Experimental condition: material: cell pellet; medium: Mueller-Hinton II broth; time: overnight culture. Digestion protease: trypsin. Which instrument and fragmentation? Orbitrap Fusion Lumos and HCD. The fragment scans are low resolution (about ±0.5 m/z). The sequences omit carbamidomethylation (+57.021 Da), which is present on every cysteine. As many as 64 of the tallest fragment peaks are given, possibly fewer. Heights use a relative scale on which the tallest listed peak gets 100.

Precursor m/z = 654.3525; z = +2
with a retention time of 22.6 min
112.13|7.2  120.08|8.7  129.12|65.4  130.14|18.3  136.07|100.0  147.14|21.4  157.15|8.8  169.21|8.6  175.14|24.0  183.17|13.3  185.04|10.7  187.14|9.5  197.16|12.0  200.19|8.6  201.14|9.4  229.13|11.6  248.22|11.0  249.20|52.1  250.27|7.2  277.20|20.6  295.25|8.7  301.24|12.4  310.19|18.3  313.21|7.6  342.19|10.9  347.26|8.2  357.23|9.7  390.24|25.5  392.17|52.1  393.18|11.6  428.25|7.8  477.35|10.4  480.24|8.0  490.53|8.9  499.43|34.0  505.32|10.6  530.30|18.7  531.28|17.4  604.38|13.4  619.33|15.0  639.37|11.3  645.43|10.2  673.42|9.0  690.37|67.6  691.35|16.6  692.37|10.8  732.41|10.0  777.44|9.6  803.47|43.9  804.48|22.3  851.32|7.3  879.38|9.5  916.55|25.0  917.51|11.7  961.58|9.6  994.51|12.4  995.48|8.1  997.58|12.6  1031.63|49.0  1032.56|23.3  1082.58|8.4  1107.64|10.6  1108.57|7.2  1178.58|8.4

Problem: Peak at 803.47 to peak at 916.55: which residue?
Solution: The peaks are 113.08 apart, matching leucine or isoleucine (L/I) with residue mass 113.08.

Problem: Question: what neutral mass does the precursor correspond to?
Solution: Take the m/z, subtract 1.00728, multiply what remains by 2, and you get 1306.690 Da.

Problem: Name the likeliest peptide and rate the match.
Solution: YLDLIANDKSR
Conf.: 0.99

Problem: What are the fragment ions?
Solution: 690.37 -> y6, 249.20 -> a2, 392.17 -> b3, 1031.63 -> y9, 803.47 -> y7, 390.24 -> y3, 916.55 -> y8, 175.14 -> y1, 1032.56 -> y9 isotope, 804.48 -> y7 isotope, 277.20 -> b2, 310.19 -> y5++, 691.35 -> y6 isotope, 619.33 -> y5, 917.51 -> y8 isotope, 393.18 -> b3 isotope, 505.32 -> y4 or b4, 477.35 -> a4, 645.43 -> precursor-H2O++, 157.15 -> y1-H2O

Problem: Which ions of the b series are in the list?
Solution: b2 and b3.

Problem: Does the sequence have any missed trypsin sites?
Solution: 1 skipped, after K9.

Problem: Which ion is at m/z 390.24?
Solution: m/z 390.24 is assigned as y3, that is, the last 3 residues (KSR), charge 1+.

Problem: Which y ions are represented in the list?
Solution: y1, y3, y5, y6, y7, y8 and y9.